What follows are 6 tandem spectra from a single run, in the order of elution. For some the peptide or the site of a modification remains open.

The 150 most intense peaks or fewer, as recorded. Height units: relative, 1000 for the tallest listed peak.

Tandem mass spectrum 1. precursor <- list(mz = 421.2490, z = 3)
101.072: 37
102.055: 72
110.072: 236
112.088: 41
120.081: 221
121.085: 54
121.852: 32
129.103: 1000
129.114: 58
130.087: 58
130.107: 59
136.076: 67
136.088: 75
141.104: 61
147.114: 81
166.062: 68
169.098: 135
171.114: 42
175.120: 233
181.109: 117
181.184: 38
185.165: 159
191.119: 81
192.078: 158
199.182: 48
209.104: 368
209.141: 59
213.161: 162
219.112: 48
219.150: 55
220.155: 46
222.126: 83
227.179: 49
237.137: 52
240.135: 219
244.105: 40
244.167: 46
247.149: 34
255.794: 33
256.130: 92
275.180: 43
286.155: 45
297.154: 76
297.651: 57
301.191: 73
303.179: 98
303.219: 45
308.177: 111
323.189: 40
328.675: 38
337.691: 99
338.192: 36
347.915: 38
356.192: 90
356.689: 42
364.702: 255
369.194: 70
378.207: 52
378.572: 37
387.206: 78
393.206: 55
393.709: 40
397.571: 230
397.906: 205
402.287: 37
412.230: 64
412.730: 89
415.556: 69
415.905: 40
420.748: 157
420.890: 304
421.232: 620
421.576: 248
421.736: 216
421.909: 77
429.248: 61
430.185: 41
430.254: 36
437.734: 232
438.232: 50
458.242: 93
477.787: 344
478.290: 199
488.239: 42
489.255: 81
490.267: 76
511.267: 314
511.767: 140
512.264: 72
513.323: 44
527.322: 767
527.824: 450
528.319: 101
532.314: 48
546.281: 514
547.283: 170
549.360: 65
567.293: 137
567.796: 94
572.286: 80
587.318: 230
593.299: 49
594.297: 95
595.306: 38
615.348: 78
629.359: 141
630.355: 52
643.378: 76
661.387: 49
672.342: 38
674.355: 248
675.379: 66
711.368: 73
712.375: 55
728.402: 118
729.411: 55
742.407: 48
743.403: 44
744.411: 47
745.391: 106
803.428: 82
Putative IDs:
- AHVILPYHRR (60%)
Identified fragments: 175.120 y1; 728.402 y5; 364.702 y5(2+); 477.787 y7(2+); 527.322 y8(2+); 397.571 y9(3+); 209.104 b2; 711.368 y5-17; 356.192 y5-17(2+); 412.730 y6-17(2+); 181.109 a2; 511.267 int. LPYH; 110.072 immonium H; 112.088 immonium R-17; 129.114 immonium R; 136.076 immonium Y; 397.906 y9(3+)+i; 478.290 y7(2+)+i; 527.824 y8(2+)+i; 712.375 y5-17+i; 729.411 y5+i

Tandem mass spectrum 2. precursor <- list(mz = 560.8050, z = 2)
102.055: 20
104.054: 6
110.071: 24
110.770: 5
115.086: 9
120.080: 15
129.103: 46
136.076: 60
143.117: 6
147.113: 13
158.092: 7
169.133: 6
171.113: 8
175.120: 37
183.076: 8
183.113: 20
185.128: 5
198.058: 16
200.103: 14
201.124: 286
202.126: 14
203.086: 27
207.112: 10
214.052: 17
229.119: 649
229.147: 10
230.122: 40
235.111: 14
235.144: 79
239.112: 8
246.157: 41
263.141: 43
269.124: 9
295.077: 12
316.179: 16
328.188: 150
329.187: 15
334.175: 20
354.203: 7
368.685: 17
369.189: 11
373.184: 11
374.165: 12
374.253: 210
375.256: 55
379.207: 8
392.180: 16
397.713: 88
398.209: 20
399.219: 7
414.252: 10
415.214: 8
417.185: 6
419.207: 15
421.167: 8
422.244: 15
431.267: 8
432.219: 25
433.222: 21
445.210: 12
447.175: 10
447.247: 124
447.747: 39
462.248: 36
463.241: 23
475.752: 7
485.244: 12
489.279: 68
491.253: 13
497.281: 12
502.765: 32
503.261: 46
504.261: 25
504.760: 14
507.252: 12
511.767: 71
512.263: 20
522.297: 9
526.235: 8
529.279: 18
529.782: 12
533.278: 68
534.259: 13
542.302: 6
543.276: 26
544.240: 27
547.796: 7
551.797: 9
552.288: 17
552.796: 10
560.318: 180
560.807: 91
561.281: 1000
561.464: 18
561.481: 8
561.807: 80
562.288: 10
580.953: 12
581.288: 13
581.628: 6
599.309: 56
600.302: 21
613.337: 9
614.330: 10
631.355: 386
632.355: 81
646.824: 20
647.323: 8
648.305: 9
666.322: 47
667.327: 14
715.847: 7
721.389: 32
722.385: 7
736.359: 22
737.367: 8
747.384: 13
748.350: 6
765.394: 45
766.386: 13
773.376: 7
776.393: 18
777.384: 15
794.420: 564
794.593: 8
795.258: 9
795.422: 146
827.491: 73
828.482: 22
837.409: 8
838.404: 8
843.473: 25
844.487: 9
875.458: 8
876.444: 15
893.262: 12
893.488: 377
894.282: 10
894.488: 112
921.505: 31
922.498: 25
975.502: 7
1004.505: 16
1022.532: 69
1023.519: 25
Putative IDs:
- IIEVYAADAR (65%)
Identified fragments: 175.120 y1; 246.157 y2; 432.219 y4; 503.261 y5; 666.322 y6; 765.394 y7; 875.458 b8; 158.092 y1-17; 485.244 y5-18; 648.305 y6-18; 747.384 y7-18; 551.797 precursor-18(2+); 552.288 precursor-17(2+); 560.807 precursor(2+); 102.055 immonium E; 136.076 immonium Y; 504.261 y5+i; 667.327 y6+i

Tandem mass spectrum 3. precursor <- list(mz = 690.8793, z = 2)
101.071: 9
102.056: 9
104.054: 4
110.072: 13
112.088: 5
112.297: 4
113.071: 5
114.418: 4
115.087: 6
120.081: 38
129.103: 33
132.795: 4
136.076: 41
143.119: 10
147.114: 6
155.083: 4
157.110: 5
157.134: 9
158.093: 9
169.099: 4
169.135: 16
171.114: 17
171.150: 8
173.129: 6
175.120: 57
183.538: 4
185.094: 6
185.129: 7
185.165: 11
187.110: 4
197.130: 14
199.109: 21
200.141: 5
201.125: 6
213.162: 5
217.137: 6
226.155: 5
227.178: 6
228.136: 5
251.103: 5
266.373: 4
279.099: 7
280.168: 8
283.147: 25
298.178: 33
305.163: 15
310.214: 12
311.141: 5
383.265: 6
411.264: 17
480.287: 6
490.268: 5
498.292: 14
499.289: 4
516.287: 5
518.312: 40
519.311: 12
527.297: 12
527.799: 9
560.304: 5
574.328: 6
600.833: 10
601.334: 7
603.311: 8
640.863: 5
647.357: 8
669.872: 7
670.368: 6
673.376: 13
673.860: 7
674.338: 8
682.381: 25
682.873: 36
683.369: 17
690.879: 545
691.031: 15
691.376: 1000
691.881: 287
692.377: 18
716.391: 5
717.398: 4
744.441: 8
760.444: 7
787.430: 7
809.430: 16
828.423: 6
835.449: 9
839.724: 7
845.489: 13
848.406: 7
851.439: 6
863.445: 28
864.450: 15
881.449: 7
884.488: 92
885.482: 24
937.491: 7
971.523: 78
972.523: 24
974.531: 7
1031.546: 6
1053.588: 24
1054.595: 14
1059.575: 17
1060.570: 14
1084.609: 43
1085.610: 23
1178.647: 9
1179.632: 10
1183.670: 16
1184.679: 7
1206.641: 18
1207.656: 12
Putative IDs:
- YFGPRLEPVFR (90%)
Matched intensity: 31% | Order taken from the database: Y1-F2, G3-R5, P8-V9
Identified fragments: 175.120 y1; 518.312 y4; 647.357 y5; 760.444 y6; 311.141 b2; 863.445 b7; 1059.575 b9; 1206.641 b10; 157.110 y1-18; 158.093 y1-17; 305.163 y2-17; 498.292 y8-18(2+); 1053.588 y9-17; 527.297 y9-17(2+); 600.833 y10-17(2+); 603.311 b5-18; 716.391 b6-18; 283.147 a2; 835.449 a7; 1178.647 a10; 690.879 precursor(2+); 102.056 immonium E; 112.088 immonium R-17; 120.081 immonium F; 136.076 immonium Y; 519.311 y4+i; 527.799 y9-17(2+)+i; 601.334 y10-17(2+)+i; 717.398 b6-18+i; 864.450 b7+i; 1054.595 y9-17+i; 1060.570 b9+i

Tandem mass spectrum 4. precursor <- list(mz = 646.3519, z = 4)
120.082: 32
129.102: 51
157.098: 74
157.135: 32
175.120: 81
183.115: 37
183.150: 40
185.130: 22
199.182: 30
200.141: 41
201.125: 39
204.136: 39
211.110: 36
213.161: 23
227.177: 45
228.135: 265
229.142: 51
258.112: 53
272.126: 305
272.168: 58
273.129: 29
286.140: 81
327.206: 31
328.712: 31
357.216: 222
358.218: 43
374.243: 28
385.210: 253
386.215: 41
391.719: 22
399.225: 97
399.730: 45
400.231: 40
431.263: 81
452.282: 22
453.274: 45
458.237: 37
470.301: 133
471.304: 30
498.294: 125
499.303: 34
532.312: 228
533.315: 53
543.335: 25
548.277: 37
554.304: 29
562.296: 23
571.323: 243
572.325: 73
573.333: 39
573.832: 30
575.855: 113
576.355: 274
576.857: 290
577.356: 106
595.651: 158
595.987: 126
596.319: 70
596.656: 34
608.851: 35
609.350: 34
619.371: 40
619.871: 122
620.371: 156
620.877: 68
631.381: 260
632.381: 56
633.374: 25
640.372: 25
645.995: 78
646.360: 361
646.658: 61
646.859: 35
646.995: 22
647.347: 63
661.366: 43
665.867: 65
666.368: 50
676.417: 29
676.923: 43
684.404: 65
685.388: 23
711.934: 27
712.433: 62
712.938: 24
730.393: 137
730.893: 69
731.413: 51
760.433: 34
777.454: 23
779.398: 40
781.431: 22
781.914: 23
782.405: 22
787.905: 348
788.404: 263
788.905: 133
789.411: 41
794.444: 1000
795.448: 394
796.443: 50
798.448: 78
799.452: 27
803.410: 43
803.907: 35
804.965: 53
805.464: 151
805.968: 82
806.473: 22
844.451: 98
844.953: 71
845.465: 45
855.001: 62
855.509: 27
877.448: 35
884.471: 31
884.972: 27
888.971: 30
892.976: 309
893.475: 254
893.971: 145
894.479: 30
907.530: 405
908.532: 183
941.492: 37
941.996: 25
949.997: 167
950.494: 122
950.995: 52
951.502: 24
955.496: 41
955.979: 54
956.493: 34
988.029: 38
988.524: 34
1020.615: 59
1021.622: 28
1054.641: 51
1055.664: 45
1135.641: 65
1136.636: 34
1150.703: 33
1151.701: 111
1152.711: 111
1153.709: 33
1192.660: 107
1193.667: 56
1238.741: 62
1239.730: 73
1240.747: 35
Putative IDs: no reliable match

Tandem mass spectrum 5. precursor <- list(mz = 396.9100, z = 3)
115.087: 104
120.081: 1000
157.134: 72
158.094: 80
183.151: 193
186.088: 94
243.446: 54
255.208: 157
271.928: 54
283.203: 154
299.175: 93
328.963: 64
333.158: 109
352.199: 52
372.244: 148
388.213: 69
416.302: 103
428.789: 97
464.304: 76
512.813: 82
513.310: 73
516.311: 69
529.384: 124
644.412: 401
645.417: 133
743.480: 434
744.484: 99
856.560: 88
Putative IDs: no peptide assigned

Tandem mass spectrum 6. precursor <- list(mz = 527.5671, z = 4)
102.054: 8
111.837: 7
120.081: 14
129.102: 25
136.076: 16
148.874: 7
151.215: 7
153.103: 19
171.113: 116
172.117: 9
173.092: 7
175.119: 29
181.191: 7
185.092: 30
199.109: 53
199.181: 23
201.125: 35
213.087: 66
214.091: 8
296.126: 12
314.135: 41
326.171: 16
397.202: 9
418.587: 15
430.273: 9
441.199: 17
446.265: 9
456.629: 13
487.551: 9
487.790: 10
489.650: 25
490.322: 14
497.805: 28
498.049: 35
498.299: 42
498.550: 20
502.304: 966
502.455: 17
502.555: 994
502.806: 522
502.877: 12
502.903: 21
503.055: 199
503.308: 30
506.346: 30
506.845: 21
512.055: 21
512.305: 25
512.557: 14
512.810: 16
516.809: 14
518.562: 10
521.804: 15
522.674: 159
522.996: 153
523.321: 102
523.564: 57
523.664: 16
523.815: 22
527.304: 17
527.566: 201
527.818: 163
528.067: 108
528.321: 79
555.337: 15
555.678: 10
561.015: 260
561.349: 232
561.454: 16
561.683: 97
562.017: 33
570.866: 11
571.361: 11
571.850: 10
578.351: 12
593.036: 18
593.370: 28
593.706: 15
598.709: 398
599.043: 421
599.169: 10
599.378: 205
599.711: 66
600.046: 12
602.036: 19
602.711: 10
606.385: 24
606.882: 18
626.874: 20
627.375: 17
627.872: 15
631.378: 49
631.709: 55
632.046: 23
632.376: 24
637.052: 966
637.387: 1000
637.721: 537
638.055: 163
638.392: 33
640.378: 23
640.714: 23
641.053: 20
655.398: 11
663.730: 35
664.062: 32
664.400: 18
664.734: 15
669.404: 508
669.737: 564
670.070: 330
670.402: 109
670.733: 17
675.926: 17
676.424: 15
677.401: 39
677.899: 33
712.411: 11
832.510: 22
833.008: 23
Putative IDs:
- TPDIDVVRAELALKRALAR (98%)
Matched intensity: 86% | Order taken from the database: L11-A18
Identified fragments: 175.119 y1; 506.346 y9(2+); 570.866 y10(2+); 606.385 y11(2+); 456.629 y12(3+); 489.650 y13(3+); 522.674 y14(3+); 561.015 y15(3+); 598.709 y16(3+); 637.052 y17(3+); 669.404 y18(3+); 502.304 y18(4+); 199.109 b2; 314.135 b3; 675.926 y12-17(2+); 832.510 y15-17(2+); 296.126 b3-18; 171.113 a2; 527.566 precursor(4+); 185.092 int. PD-28; 213.087 int. PD; 326.171 int. PDI; 441.199 int. PDID; 102.054 immonium E; 172.117 a2+i; 214.091 int. PD+i; 502.555 y18(4+)+i; 502.806 y18(4+)+2i; 503.055 y18(4+)+3i; 506.845 y9(2+)+i; 527.818 precursor(4+)+i; 528.067 precursor(4+)+2i; 528.321 precursor(4+)+3i; 561.349 y15(3+)+i; 561.683 y15(3+)+2i; 562.017 y15(3+)+3i; 599.043 y16(3+)+i; 599.378 y16(3+)+2i; 599.711 y16(3+)+3i; 606.882 y11(2+)+i; 637.387 y17(3+)+i; 637.721 y17(3+)+2i; 638.055 y17(3+)+3i; 669.737 y18(3+)+i; 670.070 y18(3+)+2i; 670.402 y18(3+)+3i; 676.424 y12-17(2+)+i; 833.008 y15-17(2+)+i

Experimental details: The material is from Desulfofundulus sp. TPOSR. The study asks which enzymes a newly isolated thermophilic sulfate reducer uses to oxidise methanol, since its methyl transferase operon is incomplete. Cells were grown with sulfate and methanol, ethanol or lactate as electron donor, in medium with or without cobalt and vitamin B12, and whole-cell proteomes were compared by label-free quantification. Sample details: strain: TPOSR (DSM 110707); genome: GCF_011393055.1; material: cells; treatment: lactate (20 mM) as electron donor; time: mid-exponential phase. Peptides were generated by digestion with trypsin. The instrument in this experiment was Orbitrap Exploris 480; ions were fragmented by HCD.